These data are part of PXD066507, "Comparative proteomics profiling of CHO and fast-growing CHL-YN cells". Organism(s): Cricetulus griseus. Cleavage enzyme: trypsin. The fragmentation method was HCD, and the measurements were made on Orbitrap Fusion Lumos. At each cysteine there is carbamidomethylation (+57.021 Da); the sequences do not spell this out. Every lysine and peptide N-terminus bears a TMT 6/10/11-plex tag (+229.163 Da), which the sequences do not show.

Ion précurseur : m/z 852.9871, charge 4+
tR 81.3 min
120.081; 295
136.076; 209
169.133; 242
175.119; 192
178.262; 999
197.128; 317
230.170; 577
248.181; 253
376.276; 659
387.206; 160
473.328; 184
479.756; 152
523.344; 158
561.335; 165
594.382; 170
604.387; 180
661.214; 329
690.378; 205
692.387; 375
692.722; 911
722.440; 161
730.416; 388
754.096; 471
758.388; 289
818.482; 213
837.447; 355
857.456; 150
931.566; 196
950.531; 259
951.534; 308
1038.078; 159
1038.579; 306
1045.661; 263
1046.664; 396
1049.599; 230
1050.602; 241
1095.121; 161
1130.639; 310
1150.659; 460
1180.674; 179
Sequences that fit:
1. GGVADEVTLSAYITIALLEIPLTVEHSIVR - 60%
Measured neutral mass: 3407.919 Da
Peak identities: 230.170 (cleaved tag) | 1150.659 (y(10)) | 758.388 (b(6)) | 136.076 (immonium Y) | 175.119 (y(1)) | 857.456 (b(7))
Probable second peptide in the scan: VKEDEDDKTVLDLAVVLFETATLR, charge 4, m/z 852.49; its peaks: 561.335 (y(5)) | 690.378 (y(6)) | 837.447 (y(7)) | 950.531 (y(8)) | 1049.599 (y(9))